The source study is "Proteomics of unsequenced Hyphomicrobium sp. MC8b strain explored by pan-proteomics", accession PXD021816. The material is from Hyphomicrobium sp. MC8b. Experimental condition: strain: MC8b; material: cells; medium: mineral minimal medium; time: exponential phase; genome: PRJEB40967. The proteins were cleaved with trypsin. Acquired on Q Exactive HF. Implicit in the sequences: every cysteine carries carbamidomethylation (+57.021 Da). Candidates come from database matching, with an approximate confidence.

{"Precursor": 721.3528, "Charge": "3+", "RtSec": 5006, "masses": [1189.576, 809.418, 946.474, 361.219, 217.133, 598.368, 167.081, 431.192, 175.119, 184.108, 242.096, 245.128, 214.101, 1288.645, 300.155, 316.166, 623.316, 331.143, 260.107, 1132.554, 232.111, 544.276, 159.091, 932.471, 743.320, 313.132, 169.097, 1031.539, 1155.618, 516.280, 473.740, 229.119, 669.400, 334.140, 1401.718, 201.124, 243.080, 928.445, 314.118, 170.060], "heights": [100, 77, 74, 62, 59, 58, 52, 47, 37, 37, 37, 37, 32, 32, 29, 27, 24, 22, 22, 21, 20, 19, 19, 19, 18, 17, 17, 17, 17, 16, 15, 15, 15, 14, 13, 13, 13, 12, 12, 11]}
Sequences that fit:
#1 QMAPFADLVGWHSVFDVSR - 99%
PTMs: none | Formula: C99H144N26O27S | Calculated mass: 2161.0415 Da | Precursor mass error: -2.3 ppm | Share of listed intensity explained: 71% | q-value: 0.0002 | Observed mass: 2161.037 Da
Annotation:
175.119: y1
361.219: y3
623.316: y5
809.418: y7
946.474: y8
473.740: y8 2+
1132.554: y9
1189.576: y10
1288.645: y11
1401.718: y12
260.107: b2
331.143: b3
245.128: y2-NH3
242.096: b2-H2O
243.080: b2-NH3
313.132: b3-H2O
314.118: b3-NH3
743.320: b7-H2O
232.111: a2
169.097: internal-AP
201.124: internal-DL-CO
229.119: internal-DL
300.155: internal-ADL
316.166: internal-APF
334.140: internal-FAD
431.192: internal-PFAD
544.276: internal-PFADL
159.091: Imm-W